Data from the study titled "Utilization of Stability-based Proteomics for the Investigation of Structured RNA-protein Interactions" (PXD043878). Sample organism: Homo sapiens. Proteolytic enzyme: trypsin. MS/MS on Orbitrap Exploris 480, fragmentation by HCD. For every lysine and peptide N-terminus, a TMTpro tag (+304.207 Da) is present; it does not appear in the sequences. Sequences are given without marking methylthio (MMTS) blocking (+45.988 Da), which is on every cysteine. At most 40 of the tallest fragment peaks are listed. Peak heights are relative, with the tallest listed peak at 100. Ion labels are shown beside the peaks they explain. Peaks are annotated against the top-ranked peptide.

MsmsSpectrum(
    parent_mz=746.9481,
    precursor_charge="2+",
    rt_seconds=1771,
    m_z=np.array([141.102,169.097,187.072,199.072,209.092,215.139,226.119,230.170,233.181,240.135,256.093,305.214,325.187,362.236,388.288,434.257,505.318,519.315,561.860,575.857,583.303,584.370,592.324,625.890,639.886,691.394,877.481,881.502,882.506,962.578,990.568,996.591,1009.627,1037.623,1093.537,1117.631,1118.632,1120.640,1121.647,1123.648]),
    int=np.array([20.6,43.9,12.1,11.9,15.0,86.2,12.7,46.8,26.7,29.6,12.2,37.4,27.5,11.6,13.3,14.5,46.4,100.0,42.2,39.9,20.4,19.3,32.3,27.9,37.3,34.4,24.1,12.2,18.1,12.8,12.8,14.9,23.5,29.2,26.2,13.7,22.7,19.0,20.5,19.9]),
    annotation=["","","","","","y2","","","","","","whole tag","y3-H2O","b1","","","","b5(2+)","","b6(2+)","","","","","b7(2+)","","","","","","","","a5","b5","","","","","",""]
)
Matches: {"GKGGEIQPV": "good, 95%"}
Modified residues: only the fixed ones | Formula: C54[13C]14H115N13[15N]4O19 | Theoretical neutral mass: 1491.8906 Da | Backbone bonds with an ion: 4 of 8 | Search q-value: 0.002 | Neutral mass: 1491.882 Da